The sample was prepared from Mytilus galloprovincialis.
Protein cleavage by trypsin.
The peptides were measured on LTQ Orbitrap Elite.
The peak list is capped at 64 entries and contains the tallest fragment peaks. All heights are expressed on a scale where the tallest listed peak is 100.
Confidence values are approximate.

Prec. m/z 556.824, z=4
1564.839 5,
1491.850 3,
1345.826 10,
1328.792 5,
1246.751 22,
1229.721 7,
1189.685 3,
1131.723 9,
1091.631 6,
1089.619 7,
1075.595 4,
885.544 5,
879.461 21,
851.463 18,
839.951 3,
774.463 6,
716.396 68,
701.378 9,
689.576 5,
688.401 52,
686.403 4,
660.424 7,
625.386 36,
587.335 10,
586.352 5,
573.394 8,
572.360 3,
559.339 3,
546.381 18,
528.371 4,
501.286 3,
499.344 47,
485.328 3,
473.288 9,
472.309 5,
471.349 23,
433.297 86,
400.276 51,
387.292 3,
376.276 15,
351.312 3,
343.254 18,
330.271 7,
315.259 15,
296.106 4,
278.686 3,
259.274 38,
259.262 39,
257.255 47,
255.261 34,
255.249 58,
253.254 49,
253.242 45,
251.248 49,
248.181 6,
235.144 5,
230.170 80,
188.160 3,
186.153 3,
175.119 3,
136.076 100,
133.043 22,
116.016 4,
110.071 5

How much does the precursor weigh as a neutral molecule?
Evaluating 4 × (m/z − 1.00728) gives 2223.267 Da.

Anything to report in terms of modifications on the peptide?
Yes - a TMT 6/10/11-plex tag on the N-terminus, carbamidomethylation on C5, a TMT 6/10/11-plex tag on K9 and a TMT 6/10/11-plex tag on K14.

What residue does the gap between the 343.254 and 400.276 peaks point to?
The residue matching the gap of 57.022 is glycine (G), residue mass 57.021.

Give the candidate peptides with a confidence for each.
[TMT6plex]-IGVGC[Carbamidomethyl]YVDK[TMT6plex]NNLGK[TMT6plex]
Probability correct: 0.99

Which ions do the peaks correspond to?
133.04 → immonium C(cam)
136.08 → immonium Y
230.17 → intact tag
315.26 → a1
343.25 → b1
376.28 → y1
400.28 → b2
433.30 → y2
471.35 → a3
472.31 → internal K[TMT6plex]N
473.29 → internal DK[TMT6plex]
499.34 → b3
528.37 → y3-H2O
546.38 → y3
572.36 → internal VDK[TMT6plex]
586.35 → internal K[TMT6plex]NN
587.34 → internal DK[TMT6plex]N
660.42 → y4
686.40 → internal VDK[TMT6plex]N
688.40 → a5
701.38 → internal DK[TMT6plex]NN
716.40 → b5
774.46 → y5
839.95 → b11++
851.46 → a6
879.46 → b6
1131.72 → y6
1229.72 → y7-NH3
1246.75 → y7
1328.79 → y8-NH3
1345.83 → y8
1491.85 → y9-NH3

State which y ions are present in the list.
y1, y2, y3, y4, y5, y6, y7 and y8.

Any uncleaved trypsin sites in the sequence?
Missed cleavage count: 1; located after K9.

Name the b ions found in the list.
b1, b2, b3, b5, b6 and b11.

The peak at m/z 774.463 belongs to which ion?
Peak m/z 774.463 -> y5: the last 5 residues (NNLGK), charge 1+.